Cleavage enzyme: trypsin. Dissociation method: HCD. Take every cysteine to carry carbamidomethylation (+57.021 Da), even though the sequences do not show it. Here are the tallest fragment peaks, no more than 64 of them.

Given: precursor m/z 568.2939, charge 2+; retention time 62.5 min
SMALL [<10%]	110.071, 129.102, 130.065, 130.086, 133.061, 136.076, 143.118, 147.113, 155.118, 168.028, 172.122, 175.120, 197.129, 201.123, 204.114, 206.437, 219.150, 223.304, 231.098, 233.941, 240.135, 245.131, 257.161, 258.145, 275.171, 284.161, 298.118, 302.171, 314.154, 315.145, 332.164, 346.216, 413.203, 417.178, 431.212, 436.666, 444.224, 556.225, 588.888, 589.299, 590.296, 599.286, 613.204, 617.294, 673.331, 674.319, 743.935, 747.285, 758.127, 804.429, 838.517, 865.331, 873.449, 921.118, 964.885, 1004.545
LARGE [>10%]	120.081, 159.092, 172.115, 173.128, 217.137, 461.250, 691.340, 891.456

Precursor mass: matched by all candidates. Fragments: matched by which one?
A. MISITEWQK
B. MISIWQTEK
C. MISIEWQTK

A - MISITEWQK. b and y ions matched: 10 for A, 7 for B and 7 for C.

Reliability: secure, 99%
Matched peaks: a2 (217.137); y7 (891.456); imm(W) (159.092); y3 (461.250); y5 (691.340); internal IS-CO (173.128); y2-NH3 (258.145); b2 (245.131); internal WQ (315.145); b3-H2O (314.154); y2 (275.171); internal SITE (431.212); internal TE (231.098); internal SIT (302.171); internal IS (201.123); y1-H2O (129.102); y1 (147.113); y2-H2O (257.161); y1-NH3 (130.086); b3 (332.164); y4 (590.296); internal TEW (417.178); y6 (804.429); y5-H2O (673.331); y5-NH3 (674.319); y8 (1004.545); internal SIT-H2O (284.161); y3-NH3 (444.224); y7-H2O (873.449)